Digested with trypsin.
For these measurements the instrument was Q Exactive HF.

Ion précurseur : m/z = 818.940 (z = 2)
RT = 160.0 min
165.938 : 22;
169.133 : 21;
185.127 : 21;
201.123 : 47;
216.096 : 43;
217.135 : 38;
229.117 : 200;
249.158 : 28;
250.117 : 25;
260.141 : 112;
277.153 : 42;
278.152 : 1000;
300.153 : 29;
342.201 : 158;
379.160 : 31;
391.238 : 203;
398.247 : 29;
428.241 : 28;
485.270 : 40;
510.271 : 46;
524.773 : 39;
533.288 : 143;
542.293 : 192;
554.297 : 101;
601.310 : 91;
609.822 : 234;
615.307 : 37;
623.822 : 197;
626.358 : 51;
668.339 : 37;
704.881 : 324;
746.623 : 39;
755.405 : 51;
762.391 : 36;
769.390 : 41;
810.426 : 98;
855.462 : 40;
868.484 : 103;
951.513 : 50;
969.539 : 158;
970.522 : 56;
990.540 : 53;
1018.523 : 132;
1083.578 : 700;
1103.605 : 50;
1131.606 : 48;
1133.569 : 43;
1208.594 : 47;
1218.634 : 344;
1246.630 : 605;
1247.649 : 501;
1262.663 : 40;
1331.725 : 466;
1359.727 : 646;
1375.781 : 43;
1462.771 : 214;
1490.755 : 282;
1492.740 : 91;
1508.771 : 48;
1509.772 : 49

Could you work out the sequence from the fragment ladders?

For precursor m/z 818.940 and charge 2+: neutral mass 1635.865 Da.

y series read C-terminus first; origin at water plus a proton (19.018):
y2 278.152: +259.134 = possibly K + M (order not shown)
y3 391.238: +113.086 = L/I
y4 554.297: +163.059 = Y
y5 668.339: +114.042 = N
y6 769.390: +101.051 = T
From: last y ion; to: whole peptide (MH+); difference: 867.48 = a gap, left open

b series | from N-terminus | start H+ (1.007):
b2 229.117: +228.110 = possibly D + L/I, or E + V, or M + P (order not shown)
b3 342.201: +113.084 = L/I
b? 626.358: +284.157 = possibly Q + R (order not shown)
b? 755.405: +129.047 = E
b? 868.484: +113.079 = L/I
b? 969.539: +101.055 = T
b? 1083.578: +114.039 = N
b? 1246.630: +163.052 = Y
b? 1359.727: +113.097 = L/I
b? 1490.755: +131.028 = M
Taking water and the last b ion from MH+ leaves 128.11 = K

These singly charged ions give only part of the sequence: [gap 228.110]L[gap 284.157]ELTNYLMK. Any L could be I.

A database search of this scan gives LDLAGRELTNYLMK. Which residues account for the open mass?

LD weighs 228.111, for the gap of 228.110.
AGR weighs 284.160, for the gap of 284.157.
Peptide mass: 1635.865 Da (calculated).

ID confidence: 0.99
Peak labels: internal-LA at 185.127, a2 at 201.123, internal-TN at 216.096, b2 at 229.117, internal-YL-CO at 249.158, y2-H2O at 260.141, internal-YL at 277.153, y2 at 278.152, internal-DLA at 300.153, b3 at 342.201, internal-TNY at 379.160, y3 at 391.238, internal-LAGR at 398.247, b9 2+ at 485.270, b10-H2O 2+ at 533.288, b10 2+ at 542.293, y4 at 554.297, b11-NH3 2+ at 615.307, b11 2+ at 623.822, b6 at 626.358, y5 at 668.339, y12 2+ at 704.881, b7 at 755.405, y13 2+ at 762.391, y6 at 769.390, precursor-NH3 2+ at 810.426, b8 at 868.484, b9-H2O at 951.513, b9 at 969.539, b10 at 1083.578, b11 at 1246.630, a12 at 1331.725, b12 at 1359.727, a13 at 1462.771, b13 at 1490.755